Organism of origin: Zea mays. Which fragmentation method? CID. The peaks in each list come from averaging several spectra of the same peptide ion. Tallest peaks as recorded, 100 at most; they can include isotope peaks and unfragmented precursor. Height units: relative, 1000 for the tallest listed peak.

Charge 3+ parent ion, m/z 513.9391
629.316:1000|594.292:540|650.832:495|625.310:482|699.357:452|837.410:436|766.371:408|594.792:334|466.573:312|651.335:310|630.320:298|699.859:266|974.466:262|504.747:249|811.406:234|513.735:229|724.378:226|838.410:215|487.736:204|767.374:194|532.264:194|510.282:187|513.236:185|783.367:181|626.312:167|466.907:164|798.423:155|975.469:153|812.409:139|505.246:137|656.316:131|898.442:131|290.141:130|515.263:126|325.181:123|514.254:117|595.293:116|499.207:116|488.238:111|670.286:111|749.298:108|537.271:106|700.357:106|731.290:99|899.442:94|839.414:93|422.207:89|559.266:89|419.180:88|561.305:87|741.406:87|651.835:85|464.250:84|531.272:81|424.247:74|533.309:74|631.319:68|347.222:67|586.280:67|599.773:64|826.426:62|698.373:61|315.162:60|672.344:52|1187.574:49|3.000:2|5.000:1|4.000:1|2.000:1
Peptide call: AAPINVHAHPLEDR (99%)
Modifications: none; Elemental formula: C67H106N22O20; Theoretical neutral mass: 1538.7954 Da; Share of listed intensity explained: 65%; Backbone bonds with an ion: 11 of 13; Residues the ladder does not order: D13-R14
Fragment assignments:
y2 290.141
y3 419.180
y4 532.264
y5 629.316
y5++ 315.162
y6 766.371
y7 837.410
y8 974.466
y8++ 487.736
y9++ 537.271
y10 1187.574
y10++ 594.292
y11++ 650.832
y12++ 699.357
y12+++ 466.573
b11++ 561.305
y4-H2O 514.254
PIN internal 325.181
NVHA internal 422.207
PINV internal 424.247
INVH internal 464.250
y12+++ iso1 466.907
y8++ iso1 488.238
y10++ iso1 594.792
y10++ iso2 595.293
y5 iso1 630.320
y5 iso2 631.319
y11++ iso1 651.335
y11++ iso2 651.835
y12++ iso1 699.859
y12++ iso2 700.357
y6 iso1 767.374
y7 iso1 838.410
y7 iso2 839.414
y8 iso1 975.469